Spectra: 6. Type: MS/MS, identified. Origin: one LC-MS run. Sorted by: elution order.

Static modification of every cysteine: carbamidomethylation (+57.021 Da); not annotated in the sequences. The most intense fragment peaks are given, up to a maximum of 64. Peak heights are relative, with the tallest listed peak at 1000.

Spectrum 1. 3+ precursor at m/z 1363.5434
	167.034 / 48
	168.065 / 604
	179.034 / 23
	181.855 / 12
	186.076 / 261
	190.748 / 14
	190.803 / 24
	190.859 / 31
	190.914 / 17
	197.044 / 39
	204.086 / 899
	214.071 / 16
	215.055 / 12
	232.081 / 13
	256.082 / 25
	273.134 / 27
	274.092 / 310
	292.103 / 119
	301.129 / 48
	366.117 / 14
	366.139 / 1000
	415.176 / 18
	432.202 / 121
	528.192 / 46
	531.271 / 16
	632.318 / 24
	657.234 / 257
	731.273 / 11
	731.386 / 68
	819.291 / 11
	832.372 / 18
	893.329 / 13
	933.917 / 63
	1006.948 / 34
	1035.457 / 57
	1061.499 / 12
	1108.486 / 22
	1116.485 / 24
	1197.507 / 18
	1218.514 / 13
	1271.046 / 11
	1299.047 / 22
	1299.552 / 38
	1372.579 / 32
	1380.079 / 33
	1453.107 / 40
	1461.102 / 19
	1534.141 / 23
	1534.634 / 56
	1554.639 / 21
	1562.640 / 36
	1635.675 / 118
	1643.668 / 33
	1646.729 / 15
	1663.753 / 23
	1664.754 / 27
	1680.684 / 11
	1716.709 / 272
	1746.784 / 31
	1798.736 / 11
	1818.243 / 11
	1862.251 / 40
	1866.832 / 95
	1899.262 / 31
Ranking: {"HYTN(HexNAc5Hex6Fuc1NeuAc1)SSQDVTVPCR": 0.90}
Peak annotations:
	167.034 / 48 (?)
	168.065 / 604 (HexNAc-2H2O)
	179.034 / 23 (?)
	181.855 / 12 (?)
	186.076 / 261 (HexNAc-H2O)
	190.748 / 14 (?)
	190.803 / 24 (?)
	190.859 / 31 (?)
	190.914 / 17 (?)
	197.044 / 39 (?)
	204.086 / 899 (HexNAc)
	214.071 / 16 (?)
	215.055 / 12 (?)
	232.081 / 13 (?)
	256.082 / 25 (?)
	273.134 / 27 (a2)
	274.092 / 310 (NeuAc-H2O)
	292.103 / 119 (NeuAc)
	301.129 / 48 (b2)
	366.117 / 14 (?)
	366.139 / 1000 (HexHexNAc)
	415.176 / 18 (y3-NH3)
	432.202 / 121 (y3)
	528.192 / 46 (Hex2HexNAc)
	531.271 / 16 (y4)
	632.318 / 24 (y5)
	657.234 / 257 (HexHexNAcNeuAc)
	731.273 / 11 (?)
	731.386 / 68 (y6)
	819.291 / 11 (?)
	832.372 / 18 (Y0^2+)
	893.329 / 13 (?)
	933.917 / 63 (Y1^2+)
	1006.948 / 34 (Y1+Fuc^2+)
	1035.457 / 57 (Y2^2+)
	1061.499 / 12 (y9)
	1108.486 / 22 (Y2+Fuc^2+)
	1116.485 / 24 (Y3^2+)
	1197.507 / 18 (Y4^2+)
	1218.514 / 13 (?)
	1271.046 / 11 (?)
	1299.047 / 22 (?)
	1299.552 / 38 (?)
	1372.579 / 32 (?)
	1380.079 / 33 (?)
	1453.107 / 40 (?)
	1461.102 / 19 (?)
	1534.141 / 23 (?)
	1534.634 / 56 (?)
	1554.639 / 21 (?)
	1562.640 / 36 (?)
	1635.675 / 118 (?)
	1643.668 / 33 (?)
	1646.729 / 15 (?)
	1663.753 / 23 (Y0)
	1664.754 / 27 (Y0 isotope)
	1680.684 / 11 (?)
	1716.709 / 272 (?)
	1746.784 / 31 (?)
	1798.736 / 11 (?)
	1818.243 / 11 (?)
	1862.251 / 40 (?)
	1866.832 / 95 (Y1)
	1899.262 / 31 (?)

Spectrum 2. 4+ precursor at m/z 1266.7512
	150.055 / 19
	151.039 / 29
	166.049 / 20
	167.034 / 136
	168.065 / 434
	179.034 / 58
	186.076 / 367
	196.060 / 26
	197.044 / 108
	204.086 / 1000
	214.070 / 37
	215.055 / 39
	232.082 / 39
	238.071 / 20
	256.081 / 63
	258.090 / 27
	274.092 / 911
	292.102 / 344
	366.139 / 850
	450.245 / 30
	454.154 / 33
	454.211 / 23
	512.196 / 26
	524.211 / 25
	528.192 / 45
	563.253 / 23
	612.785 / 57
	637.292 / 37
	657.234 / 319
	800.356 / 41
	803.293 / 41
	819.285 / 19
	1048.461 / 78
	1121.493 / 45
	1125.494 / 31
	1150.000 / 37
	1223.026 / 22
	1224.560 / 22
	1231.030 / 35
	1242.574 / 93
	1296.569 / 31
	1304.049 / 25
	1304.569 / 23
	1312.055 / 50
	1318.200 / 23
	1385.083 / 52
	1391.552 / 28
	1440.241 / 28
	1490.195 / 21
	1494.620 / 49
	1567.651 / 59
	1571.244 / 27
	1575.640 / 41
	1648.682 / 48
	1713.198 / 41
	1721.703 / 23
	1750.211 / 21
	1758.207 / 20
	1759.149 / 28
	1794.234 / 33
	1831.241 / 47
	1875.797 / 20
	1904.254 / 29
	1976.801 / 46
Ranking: {"EHEGAIYPDN(HexNAc5Hex7Fuc1NeuAc3)TTDFQR with an M+2 precursor": 0.90}
Peak annotations:
	150.055 / 19 (?)
	151.039 / 29 (?)
	166.049 / 20 (?)
	167.034 / 136 (?)
	168.065 / 434 (HexNAc-2H2O)
	179.034 / 58 (?)
	186.076 / 367 (HexNAc-H2O)
	196.060 / 26 (?)
	197.044 / 108 (?)
	204.086 / 1000 (HexNAc)
	214.070 / 37 (?)
	215.055 / 39 (?)
	232.082 / 39 (?)
	238.071 / 20 (?)
	256.081 / 63 (?)
	258.090 / 27 (?)
	274.092 / 911 (NeuAc-H2O)
	292.102 / 344 (NeuAc)
	366.139 / 850 (HexHexNAc)
	450.245 / 30 (y3)
	454.154 / 33 (?)
	454.211 / 23 (?)
	512.196 / 26 (HexHexNAcFuc)
	524.211 / 25 (b5)
	528.192 / 45 (Hex2HexNAc)
	563.253 / 23 (?)
	612.785 / 57 (?)
	637.292 / 37 (b6)
	657.234 / 319 (HexHexNAcNeuAc)
	800.356 / 41 (b7)
	803.293 / 41 (?)
	819.285 / 19 (?)
	1048.461 / 78 (Y1^2+)
	1121.493 / 45 (Y1+Fuc^2+)
	1125.494 / 31 (?)
	1150.000 / 37 (Y2^2+)
	1223.026 / 22 (Y2+Fuc^2+)
	1224.560 / 22 (?)
	1231.030 / 35 (Y3^2+)
	1242.574 / 93 (?)
	1296.569 / 31 (?)
	1304.049 / 25 (?)
	1304.569 / 23 (?)
	1312.055 / 50 (Y4^2+)
	1318.200 / 23 (?)
	1385.083 / 52 (?)
	1391.552 / 28 (?)
	1440.241 / 28 (?)
	1490.195 / 21 (?)
	1494.620 / 49 (?)
	1567.651 / 59 (?)
	1571.244 / 27 (?)
	1575.640 / 41 (?)
	1648.682 / 48 (?)
	1713.198 / 41 (?)
	1721.703 / 23 (?)
	1750.211 / 21 (?)
	1758.207 / 20 (?)
	1759.149 / 28 (?)
	1794.234 / 33 (?)
	1831.241 / 47 (?)
	1875.797 / 20 (?)
	1904.254 / 29 (?)
	1976.801 / 46 (?)

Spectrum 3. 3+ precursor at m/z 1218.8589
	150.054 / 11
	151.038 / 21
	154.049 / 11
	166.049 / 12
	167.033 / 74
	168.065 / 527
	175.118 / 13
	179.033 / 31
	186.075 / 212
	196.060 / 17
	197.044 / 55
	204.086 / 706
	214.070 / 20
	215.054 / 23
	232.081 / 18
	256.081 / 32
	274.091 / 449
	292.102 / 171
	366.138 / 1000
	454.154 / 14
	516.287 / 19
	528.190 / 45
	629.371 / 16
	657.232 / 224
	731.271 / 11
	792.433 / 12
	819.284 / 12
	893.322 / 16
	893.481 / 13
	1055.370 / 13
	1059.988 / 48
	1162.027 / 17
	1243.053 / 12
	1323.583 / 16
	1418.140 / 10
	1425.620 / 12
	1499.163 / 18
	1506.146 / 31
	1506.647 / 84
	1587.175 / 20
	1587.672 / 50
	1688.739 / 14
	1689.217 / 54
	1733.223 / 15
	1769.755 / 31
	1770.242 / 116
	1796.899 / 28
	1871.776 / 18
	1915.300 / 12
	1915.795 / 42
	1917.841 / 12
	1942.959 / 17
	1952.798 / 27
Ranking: {"QDQCIYNTTYLNVQR with an N-glycan of about 1737 Da, composition not settled, taking the precursor as the M+2 isotope peak": 0.90}
Peak annotations:
	150.054 / 11 (?)
	151.038 / 21 (?)
	154.049 / 11 (?)
	166.049 / 12 (?)
	167.033 / 74 (?)
	168.065 / 527 (HexNAc-2H2O)
	175.118 / 13 (y1)
	179.033 / 31 (?)
	186.075 / 212 (HexNAc-H2O)
	196.060 / 17 (?)
	197.044 / 55 (?)
	204.086 / 706 (HexNAc)
	214.070 / 20 (?)
	215.054 / 23 (?)
	232.081 / 18 (?)
	256.081 / 32 (?)
	274.091 / 449 (?)
	292.102 / 171 (?)
	366.138 / 1000 (HexHexNAc)
	454.154 / 14 (?)
	516.287 / 19 (y4)
	528.190 / 45 (Hex2HexNAc)
	629.371 / 16 (y5)
	657.232 / 224 (?)
	731.271 / 11 (?)
	792.433 / 12 (y6)
	819.284 / 12 (?)
	893.322 / 16 (?)
	893.481 / 13 (y7)
	1055.370 / 13 (?)
	1059.988 / 48 (Y1^2+)
	1162.027 / 17 (?)
	1243.053 / 12 (?)
	1323.583 / 16 (Y4^2+)
	1418.140 / 10 (?)
	1425.620 / 12 (?)
	1499.163 / 18 (?)
	1506.146 / 31 (?)
	1506.647 / 84 (?)
	1587.175 / 20 (?)
	1587.672 / 50 (?)
	1688.739 / 14 (?)
	1689.217 / 54 (?)
	1733.223 / 15 (?)
	1769.755 / 31 (?)
	1770.242 / 116 (?)
	1796.899 / 28 (?)
	1871.776 / 18 (?)
	1915.300 / 12 (?)
	1915.795 / 42 (?)
	1917.841 / 12 (?)
	1942.959 / 17 (?)
	1952.798 / 27 (?)

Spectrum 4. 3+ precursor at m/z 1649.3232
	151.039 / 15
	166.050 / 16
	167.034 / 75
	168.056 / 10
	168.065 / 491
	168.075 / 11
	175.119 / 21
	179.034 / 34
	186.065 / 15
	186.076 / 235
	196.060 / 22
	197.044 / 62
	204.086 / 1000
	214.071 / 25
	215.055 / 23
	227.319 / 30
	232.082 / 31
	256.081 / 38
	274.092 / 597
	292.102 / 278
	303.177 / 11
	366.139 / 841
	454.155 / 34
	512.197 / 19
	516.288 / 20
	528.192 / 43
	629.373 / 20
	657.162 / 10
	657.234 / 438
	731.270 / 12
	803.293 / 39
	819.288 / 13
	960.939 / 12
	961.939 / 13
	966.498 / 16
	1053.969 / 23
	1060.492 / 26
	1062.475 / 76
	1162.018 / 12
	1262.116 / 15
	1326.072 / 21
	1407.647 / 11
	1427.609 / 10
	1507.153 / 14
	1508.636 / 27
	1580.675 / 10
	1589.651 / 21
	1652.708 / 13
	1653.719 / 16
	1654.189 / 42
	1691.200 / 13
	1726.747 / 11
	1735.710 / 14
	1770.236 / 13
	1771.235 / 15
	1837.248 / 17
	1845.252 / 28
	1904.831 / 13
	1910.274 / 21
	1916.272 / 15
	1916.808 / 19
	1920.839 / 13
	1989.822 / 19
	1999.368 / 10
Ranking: {"QNQCFYNSSYLNVQR with an N-glycan of about 3024 Da, composition not settled, taking the precursor as the M+1 isotope peak": 0.90}
Peak annotations:
	151.039 / 15 (?)
	166.050 / 16 (?)
	167.034 / 75 (?)
	168.056 / 10 (?)
	168.065 / 491 (HexNAc-2H2O)
	168.075 / 11 (?)
	175.119 / 21 (y1)
	179.034 / 34 (?)
	186.065 / 15 (?)
	186.076 / 235 (HexNAc-H2O)
	196.060 / 22 (?)
	197.044 / 62 (?)
	204.086 / 1000 (HexNAc)
	214.071 / 25 (?)
	215.055 / 23 (?)
	227.319 / 30 (?)
	232.082 / 31 (?)
	256.081 / 38 (?)
	274.092 / 597 (NeuAc-H2O)
	292.102 / 278 (NeuAc)
	303.177 / 11 (y2)
	366.139 / 841 (HexHexNAc)
	454.155 / 34 (?)
	512.197 / 19 (HexHexNAcFuc)
	516.288 / 20 (y4)
	528.192 / 43 (Hex2HexNAc)
	629.373 / 20 (y5)
	657.162 / 10 (?)
	657.234 / 438 (HexHexNAcNeuAc)
	731.270 / 12 (?)
	803.293 / 39 (?)
	819.288 / 13 (?)
	960.939 / 12 (Y0^2+)
	961.939 / 13 (?)
	966.498 / 16 (y8)
	1053.969 / 23 (?)
	1060.492 / 26 (?)
	1062.475 / 76 (Y1^2+)
	1162.018 / 12 (?)
	1262.116 / 15 (?)
	1326.072 / 21 (Y4^2+)
	1407.647 / 11 (?)
	1427.609 / 10 (?)
	1507.153 / 14 (?)
	1508.636 / 27 (?)
	1580.675 / 10 (?)
	1589.651 / 21 (?)
	1652.708 / 13 (?)
	1653.719 / 16 (?)
	1654.189 / 42 (?)
	1691.200 / 13 (?)
	1726.747 / 11 (?)
	1735.710 / 14 (?)
	1770.236 / 13 (?)
	1771.235 / 15 (?)
	1837.248 / 17 (?)
	1845.252 / 28 (?)
	1904.831 / 13 (?)
	1910.274 / 21 (?)
	1916.272 / 15 (?)
	1916.808 / 19 (?)
	1920.839 / 13 (?)
	1989.822 / 19 (?)
	1999.368 / 10 (?)

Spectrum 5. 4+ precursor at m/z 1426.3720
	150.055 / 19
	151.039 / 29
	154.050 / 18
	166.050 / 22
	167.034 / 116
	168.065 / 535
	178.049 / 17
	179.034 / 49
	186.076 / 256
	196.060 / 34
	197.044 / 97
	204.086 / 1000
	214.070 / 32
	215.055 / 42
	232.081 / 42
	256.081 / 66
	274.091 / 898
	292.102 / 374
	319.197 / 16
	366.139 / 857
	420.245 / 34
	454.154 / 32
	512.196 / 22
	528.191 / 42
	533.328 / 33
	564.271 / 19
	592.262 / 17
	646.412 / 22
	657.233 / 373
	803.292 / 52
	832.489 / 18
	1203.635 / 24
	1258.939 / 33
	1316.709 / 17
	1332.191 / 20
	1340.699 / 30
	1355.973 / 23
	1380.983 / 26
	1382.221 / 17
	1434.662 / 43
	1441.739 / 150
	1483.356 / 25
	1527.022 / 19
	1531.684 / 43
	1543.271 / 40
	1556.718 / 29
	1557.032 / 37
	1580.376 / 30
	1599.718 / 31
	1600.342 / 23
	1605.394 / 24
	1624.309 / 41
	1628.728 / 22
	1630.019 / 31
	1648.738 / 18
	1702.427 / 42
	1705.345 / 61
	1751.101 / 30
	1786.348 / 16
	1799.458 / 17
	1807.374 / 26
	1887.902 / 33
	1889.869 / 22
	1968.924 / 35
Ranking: {"MVSHHNLTTGATLINEQWLLTTAK, glycosylated (about 3023 Da of glycan, composition uncertain)": 0.90}
Peak annotations:
	150.055 / 19 (?)
	151.039 / 29 (?)
	154.050 / 18 (?)
	166.050 / 22 (?)
	167.034 / 116 (?)
	168.065 / 535 (HexNAc-2H2O)
	178.049 / 17 (?)
	179.034 / 49 (?)
	186.076 / 256 (HexNAc-H2O)
	196.060 / 34 (?)
	197.044 / 97 (?)
	204.086 / 1000 (HexNAc)
	214.070 / 32 (?)
	215.055 / 42 (?)
	232.081 / 42 (?)
	256.081 / 66 (?)
	274.091 / 898 (NeuAc-H2O)
	292.102 / 374 (NeuAc)
	319.197 / 16 (y3)
	366.139 / 857 (HexHexNAc)
	420.245 / 34 (y4)
	454.154 / 32 (?)
	512.196 / 22 (?)
	528.191 / 42 (Hex2HexNAc)
	533.328 / 33 (y5)
	564.271 / 19 (a5)
	592.262 / 17 (b5)
	646.412 / 22 (y6)
	657.233 / 373 (HexHexNAcNeuAc)
	803.292 / 52 (?)
	832.489 / 18 (y7)
	1203.635 / 24 (y10)
	1258.939 / 33 (?)
	1316.709 / 17 (y11)
	1332.191 / 20 (?)
	1340.699 / 30 (?)
	1355.973 / 23 (?)
	1380.983 / 26 (?)
	1382.221 / 17 (?)
	1434.662 / 43 (?)
	1441.739 / 150 (Y1^2+)
	1483.356 / 25 (?)
	1527.022 / 19 (?)
	1531.684 / 43 (?)
	1543.271 / 40 (Y2^2+)
	1556.718 / 29 (?)
	1557.032 / 37 (?)
	1580.376 / 30 (?)
	1599.718 / 31 (?)
	1600.342 / 23 (?)
	1605.394 / 24 (?)
	1624.309 / 41 (Y3^2+)
	1628.728 / 22 (?)
	1630.019 / 31 (?)
	1648.738 / 18 (?)
	1702.427 / 42 (?)
	1705.345 / 61 (?)
	1751.101 / 30 (?)
	1786.348 / 16 (Y5^2+)
	1799.458 / 17 (?)
	1807.374 / 26 (?)
	1887.902 / 33 (?)
	1889.869 / 22 (?)
	1968.924 / 35 (?)

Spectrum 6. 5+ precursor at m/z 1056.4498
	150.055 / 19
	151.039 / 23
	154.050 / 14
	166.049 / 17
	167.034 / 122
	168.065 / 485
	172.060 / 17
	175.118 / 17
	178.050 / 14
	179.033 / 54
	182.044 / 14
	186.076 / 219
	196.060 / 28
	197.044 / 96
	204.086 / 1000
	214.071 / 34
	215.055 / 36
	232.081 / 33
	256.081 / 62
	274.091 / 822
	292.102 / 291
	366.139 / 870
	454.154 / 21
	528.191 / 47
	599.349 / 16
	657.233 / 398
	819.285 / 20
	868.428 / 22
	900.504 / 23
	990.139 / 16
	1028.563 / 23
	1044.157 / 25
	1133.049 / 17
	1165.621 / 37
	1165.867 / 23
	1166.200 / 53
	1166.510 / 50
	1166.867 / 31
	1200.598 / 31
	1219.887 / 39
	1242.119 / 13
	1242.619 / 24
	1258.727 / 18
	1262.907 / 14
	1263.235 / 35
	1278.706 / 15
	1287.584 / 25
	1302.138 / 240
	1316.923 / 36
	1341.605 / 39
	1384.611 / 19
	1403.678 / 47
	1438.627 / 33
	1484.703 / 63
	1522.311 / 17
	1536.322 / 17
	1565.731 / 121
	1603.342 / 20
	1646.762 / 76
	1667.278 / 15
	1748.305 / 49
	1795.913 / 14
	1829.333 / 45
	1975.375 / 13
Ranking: {"FNLTETSEAEIHQSFQHLLR, glycosylated (about 2878 Da of glycan, composition uncertain)": 0.90}
Peak annotations:
	150.055 / 19 (?)
	151.039 / 23 (?)
	154.050 / 14 (?)
	166.049 / 17 (?)
	167.034 / 122 (?)
	168.065 / 485 (HexNAc-2H2O)
	172.060 / 17 (?)
	175.118 / 17 (y1)
	178.050 / 14 (?)
	179.033 / 54 (?)
	182.044 / 14 (?)
	186.076 / 219 (HexNAc-H2O)
	196.060 / 28 (?)
	197.044 / 96 (?)
	204.086 / 1000 (HexNAc)
	214.071 / 34 (?)
	215.055 / 36 (?)
	232.081 / 33 (?)
	256.081 / 62 (?)
	274.091 / 822 (NeuAc-H2O)
	292.102 / 291 (NeuAc)
	366.139 / 870 (HexHexNAc)
	454.154 / 21 (?)
	528.191 / 47 (Hex2HexNAc)
	599.349 / 16 (?)
	657.233 / 398 (HexHexNAcNeuAc)
	819.285 / 20 (?)
	868.428 / 22 (Y1^3+)
	900.504 / 23 (y7)
	990.139 / 16 (Y3^3+)
	1028.563 / 23 (y8)
	1044.157 / 25 (Y4^3+)
	1133.049 / 17 (?)
	1165.621 / 37 (y9)
	1165.867 / 23 (?)
	1166.200 / 53 (?)
	1166.510 / 50 (?)
	1166.867 / 31 (?)
	1200.598 / 31 (Y0^2+)
	1219.887 / 39 (?)
	1242.119 / 13 (?)
	1242.619 / 24 (?)
	1258.727 / 18 (?)
	1262.907 / 14 (?)
	1263.235 / 35 (?)
	1278.706 / 15 (y10)
	1287.584 / 25 (?)
	1302.138 / 240 (Y1^2+)
	1316.923 / 36 (?)
	1341.605 / 39 (?)
	1384.611 / 19 (?)
	1403.678 / 47 (Y2^2+)
	1438.627 / 33 (?)
	1484.703 / 63 (Y3^2+)
	1522.311 / 17 (?)
	1536.322 / 17 (?)
	1565.731 / 121 (Y4^2+)
	1603.342 / 20 (?)
	1646.762 / 76 (Y5^2+)
	1667.278 / 15 (?)
	1748.305 / 49 (?)
	1795.913 / 14 (y15)
	1829.333 / 45 (?)
	1975.375 / 13 (?)

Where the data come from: Conditions of this sample: material: plasma. Digestion: trypsin. For these spectra the fragmentation method was HCD.